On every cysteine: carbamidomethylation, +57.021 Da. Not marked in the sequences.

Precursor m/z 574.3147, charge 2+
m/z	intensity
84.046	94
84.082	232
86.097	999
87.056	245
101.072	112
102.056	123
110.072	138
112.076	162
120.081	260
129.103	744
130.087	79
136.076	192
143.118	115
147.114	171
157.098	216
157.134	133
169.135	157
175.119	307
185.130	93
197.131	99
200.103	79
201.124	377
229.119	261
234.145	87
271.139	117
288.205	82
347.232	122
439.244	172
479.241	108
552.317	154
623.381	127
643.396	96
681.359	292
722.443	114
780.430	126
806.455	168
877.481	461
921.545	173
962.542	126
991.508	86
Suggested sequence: GVNPVETYIR 0.99
Elemental formula: C51H82N14O16; Theoretical neutral mass: 1146.6033 Da; Intensity explained: 65%; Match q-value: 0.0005; From protein: Quinone oxidoreductase (CRYZ, Q08257); Taxon: Homo sapiens; Cleavage: one end was not made by the enzyme
Assigned peaks: L/I immonium (86.097) | a2 (129.103) | y7 (877.481) | VE-CO internal (201.124) | y1 (175.119) | y5 (681.359) | VE internal (229.119) | N immonium (87.056) | b2 (157.098) | Y immonium (136.076) | y7^2+ (439.244) | PV-CO internal (169.135) | y4 (552.317) | y6 (780.430) | E immonium (102.056) | b3 (271.139) | PV internal (197.131) | E-H2O immonium (84.046) | y2 (288.205)

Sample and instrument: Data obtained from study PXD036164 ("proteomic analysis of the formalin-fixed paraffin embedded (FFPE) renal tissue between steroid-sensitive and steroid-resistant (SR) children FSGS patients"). The sample under study is from Homo sapiens. Sample conditions: material: kidney biopsy, formalin-fixed paraffin-embedded; clinical group: focal segmental glomerulosclerosis (children). Digestion of the proteins employed trypsin. Fragmentation: HCD; instrument: Q Exactive HF.